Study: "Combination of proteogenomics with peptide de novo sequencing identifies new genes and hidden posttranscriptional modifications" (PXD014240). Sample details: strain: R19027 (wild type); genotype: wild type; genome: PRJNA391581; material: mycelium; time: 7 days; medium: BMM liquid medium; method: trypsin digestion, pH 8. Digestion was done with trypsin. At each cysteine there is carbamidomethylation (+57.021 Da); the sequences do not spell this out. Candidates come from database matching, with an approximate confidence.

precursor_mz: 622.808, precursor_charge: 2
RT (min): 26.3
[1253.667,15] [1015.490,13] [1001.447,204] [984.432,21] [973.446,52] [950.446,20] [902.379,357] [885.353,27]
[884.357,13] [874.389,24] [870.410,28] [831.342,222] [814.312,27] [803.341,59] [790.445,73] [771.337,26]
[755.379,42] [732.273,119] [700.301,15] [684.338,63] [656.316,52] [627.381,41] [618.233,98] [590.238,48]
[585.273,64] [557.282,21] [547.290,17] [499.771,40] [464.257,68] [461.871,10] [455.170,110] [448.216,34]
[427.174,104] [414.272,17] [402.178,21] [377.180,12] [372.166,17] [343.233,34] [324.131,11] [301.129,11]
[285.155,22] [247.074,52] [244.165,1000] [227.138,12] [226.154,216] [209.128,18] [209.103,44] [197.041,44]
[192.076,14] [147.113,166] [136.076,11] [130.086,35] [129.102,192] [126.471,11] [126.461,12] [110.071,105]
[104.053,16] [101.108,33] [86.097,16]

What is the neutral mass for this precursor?
1243.601 Da, found by subtracting 1.00728 from the m/z and multiplying the difference by 2.

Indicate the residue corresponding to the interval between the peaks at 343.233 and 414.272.
Difference 71.039, in line with alanine (A) (residue mass 71.037).

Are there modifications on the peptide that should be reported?
None.

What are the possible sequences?
MDAHYNVAVPK 99%

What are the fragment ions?
101.108	immonium K
104.053	immonium M
110.071	immonium H
129.102	y(1)-H2O
130.086	y(1)-NH3
136.076	immonium Y
147.113	y(1)
209.103	AH internal
226.154	y(2)-H2O
227.138	y(2)-NH3
244.165	y(2)
247.074	b(2)
285.155	NVA internal
301.129	HY internal
324.131	DAH internal
343.233	y(3)
372.166	AHY internal
377.180	YNV internal
414.272	y(4)
427.174	a(4)
448.216	YNVA internal
455.170	b(4)
464.257	y(8)²⁺
499.771	y(9)²⁺
557.282	y(10)²⁺
590.238	a(5)
618.233	b(5)
627.381	y(6)
732.273	b(6)
790.445	y(7)
814.312	b(7)-NH3
831.342	b(7)
874.389	a(8)
885.353	b(8)-NH3
902.379	b(8)
1001.447	b(9)

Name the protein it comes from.
Uncharacterized protein (SMACR_05340, A0A8S8ZSR6), residues 161 to 171.